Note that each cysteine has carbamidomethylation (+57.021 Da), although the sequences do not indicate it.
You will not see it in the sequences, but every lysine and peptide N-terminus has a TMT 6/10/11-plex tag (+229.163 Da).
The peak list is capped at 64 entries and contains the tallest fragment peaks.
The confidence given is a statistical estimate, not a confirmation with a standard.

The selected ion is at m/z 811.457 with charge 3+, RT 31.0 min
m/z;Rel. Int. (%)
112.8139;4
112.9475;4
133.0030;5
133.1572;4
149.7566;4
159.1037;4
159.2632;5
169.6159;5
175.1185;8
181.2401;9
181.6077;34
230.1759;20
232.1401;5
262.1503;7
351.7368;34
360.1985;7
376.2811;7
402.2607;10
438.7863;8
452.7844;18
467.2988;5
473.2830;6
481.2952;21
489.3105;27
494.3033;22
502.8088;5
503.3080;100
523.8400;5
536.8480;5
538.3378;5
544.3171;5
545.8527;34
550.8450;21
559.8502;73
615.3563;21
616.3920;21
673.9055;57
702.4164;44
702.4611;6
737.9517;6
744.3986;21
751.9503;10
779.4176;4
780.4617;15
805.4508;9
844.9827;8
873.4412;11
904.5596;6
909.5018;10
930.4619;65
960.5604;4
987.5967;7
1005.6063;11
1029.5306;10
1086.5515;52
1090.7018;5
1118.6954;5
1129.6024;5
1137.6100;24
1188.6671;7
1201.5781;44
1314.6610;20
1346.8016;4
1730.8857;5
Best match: KDTTTIIDGVGEEAAIQGR
Match confidence: secure, 99%
Close rivals: none
Chemical formula: C98[13C]8H180N26[15N]2O36
Calculated mass: 2431.3324 Da
Intensity explained: 74%
Bonds covered: 17 of 18
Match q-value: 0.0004
Protein match: Chaperonin GroEL (groEL, P0A6F7)
Precursor neutral mass: 2431.349 Da
Assigned peaks: 175.12 (y1), 232.14 (y2), 360.20 (y3), 473.28 (y4), 544.32 (y5), 615.36 (y6), 744.40 (y7), 873.44 (y8), 930.46 (y9), 1029.53 (y10), 1086.55 (y11), 1201.58 (y12), 1314.66 (y13), 1730.89 (y17), 702.46 (b2), 351.74 (b2^2+), 402.26 (b3^2+), 904.56 (b4), 452.78 (b4^2+), 1005.61 (b5), 503.31 (b5^2+), 1118.70 (b6), 559.85 (b6^2+), 616.39 (b7^2+), 1346.80 (b8), 673.91 (b8^2+), 702.42 (b9^2+), 751.95 (b10^2+), 780.46 (b11^2+), 844.98 (b12^2+), 909.50 (b13^2+), 1129.60 (b18^2+), 987.60 (b5-H2O), 494.30 (b5-H2O^2+), 550.85 (b6-H2O^2+), 805.45 (precursor-H2O^3+)

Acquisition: Organism: Escherichia coli. Experimental condition: strain: DH5-alpha; material: cell lysate digest; medium: LB broth. For digestion, trypsin was used. The measurements used Orbitrap Fusion as the mass spectrometer and HCD for fragmentation.